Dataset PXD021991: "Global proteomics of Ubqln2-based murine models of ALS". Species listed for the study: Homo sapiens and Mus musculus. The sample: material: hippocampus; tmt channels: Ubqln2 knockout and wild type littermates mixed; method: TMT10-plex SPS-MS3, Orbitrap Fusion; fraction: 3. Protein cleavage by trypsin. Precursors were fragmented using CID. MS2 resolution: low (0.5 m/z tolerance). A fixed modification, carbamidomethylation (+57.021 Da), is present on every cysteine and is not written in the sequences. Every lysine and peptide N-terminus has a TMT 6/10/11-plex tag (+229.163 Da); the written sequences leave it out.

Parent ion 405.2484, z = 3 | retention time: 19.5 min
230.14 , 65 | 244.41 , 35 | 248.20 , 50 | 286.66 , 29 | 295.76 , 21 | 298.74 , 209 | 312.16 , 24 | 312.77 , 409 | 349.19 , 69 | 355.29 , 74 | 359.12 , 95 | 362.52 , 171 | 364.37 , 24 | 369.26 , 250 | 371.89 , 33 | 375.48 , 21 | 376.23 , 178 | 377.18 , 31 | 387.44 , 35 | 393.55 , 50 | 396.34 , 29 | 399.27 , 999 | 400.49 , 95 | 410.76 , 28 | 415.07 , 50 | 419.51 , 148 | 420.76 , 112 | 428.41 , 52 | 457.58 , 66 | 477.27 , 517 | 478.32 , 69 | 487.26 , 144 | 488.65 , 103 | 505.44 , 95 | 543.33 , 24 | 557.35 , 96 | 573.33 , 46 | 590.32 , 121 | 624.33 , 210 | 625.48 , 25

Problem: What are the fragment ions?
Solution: b4++ 312.77, y1-NH3 359.12, y4++ 364.37, b5++ 369.26, y1 376.23, y1 M+1 377.18, prec-H2O+++ 399.27, y2 477.27, y2 M+1 478.32, b3 487.26, y3-NH3 573.33, y3 590.32, b4 624.33, b4 M+1 625.48

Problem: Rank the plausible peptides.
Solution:
1) GEAHLTK: high, 98%

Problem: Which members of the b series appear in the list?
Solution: b3, b4 and b5.